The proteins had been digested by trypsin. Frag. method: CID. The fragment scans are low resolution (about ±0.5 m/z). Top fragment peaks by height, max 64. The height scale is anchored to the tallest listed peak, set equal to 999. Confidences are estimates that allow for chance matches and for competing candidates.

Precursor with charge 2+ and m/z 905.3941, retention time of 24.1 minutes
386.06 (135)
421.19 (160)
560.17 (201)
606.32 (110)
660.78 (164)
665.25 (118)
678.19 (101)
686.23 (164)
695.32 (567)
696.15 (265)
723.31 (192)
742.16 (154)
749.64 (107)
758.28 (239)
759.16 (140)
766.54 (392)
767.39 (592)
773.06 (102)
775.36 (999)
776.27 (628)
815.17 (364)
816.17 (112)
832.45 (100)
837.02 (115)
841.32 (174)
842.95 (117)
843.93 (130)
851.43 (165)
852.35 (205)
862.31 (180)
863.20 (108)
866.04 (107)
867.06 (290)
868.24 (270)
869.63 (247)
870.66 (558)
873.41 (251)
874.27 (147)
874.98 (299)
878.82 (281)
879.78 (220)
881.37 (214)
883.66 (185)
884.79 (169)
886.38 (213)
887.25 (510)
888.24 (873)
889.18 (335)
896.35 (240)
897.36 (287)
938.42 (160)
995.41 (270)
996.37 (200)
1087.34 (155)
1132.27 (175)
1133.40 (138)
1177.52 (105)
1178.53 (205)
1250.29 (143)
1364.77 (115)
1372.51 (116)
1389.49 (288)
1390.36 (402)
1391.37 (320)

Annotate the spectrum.
y(5) at 560.17; y(6) +Y at 723.31; y(7) +Q at 851.43; y(8) +S at 938.42; y(9) +G at 995.41; y(10) +H at 1132.27; y(12) +PC[Carbamidomethyl] at 1389.49; y(12) 2+ at 695.32; y(13) 2+ +C[Carbamidomethyl] at 775.36; b(3) +FIC[Carbamidomethyl] at 421.19; b(5) +PC[Carbamidomethyl] at 678.19; b(6) +H at 815.17; b(9) +GSQ at 1087.34; b(10) +Y at 1250.29; y(12)-NH3 at 1372.51; prec-H2O 2+ at 896.35; b(6) isotope at 816.17; y(9) isotope at 996.37; y(10) isotope at 1133.40

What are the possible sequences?
1. FIC[Carbamidomethyl]PC[Carbamidomethyl]HGSQYNNQGK: confident

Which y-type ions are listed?
y5, y6, y7, y8, y9, y10, y12 and y13.

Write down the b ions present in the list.
b3, b5, b6, b9 and b10.